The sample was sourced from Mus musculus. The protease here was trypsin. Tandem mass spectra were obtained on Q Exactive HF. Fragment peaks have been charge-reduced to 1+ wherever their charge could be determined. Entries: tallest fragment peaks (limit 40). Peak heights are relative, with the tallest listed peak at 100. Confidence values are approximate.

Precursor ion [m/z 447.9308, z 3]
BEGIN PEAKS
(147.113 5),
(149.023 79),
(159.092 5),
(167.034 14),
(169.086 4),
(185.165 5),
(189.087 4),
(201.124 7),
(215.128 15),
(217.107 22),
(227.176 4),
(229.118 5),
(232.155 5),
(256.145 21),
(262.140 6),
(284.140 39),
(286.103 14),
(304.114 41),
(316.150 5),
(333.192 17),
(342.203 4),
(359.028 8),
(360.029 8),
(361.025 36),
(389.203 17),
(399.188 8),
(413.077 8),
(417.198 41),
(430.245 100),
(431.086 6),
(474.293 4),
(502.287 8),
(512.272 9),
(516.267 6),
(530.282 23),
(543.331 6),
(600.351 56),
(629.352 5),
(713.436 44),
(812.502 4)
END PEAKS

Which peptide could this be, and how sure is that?
TSDLIVLGLPWK
Assignment confidence: near certain, 99%

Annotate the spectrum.
147.11 is y1, 333.19 is y2, 430.25 is y3, 543.33 is y4, 600.35 is y5, 713.44 is y6, 812.50 is y7, 189.09 is b2, 304.11 is b3, 417.20 is b4, 530.28 is b5, 629.35 is b6, 286.10 is b3-H2O, 399.19 is b4-H2O, 512.27 is b5-H2O, 389.20 is a4, 502.29 is a5, 201.12 is internal DL-CO, 227.18 is internal LI, 229.12 is internal DL, 256.15 is internal PW-CO, 284.14 is internal PW, 316.15 is internal SDL, 342.20 is internal DLI, 159.09 is imm W

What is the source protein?
TAR DNA-binding protein 43 (Tardbp, Q921F2), residues 103 to 114.

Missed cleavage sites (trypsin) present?
Zero.

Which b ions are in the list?
b2, b3, b4, b5 and b6.

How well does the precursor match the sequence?
Since the calculated m/z is 447.9307, the error works out to +0.1 ppm.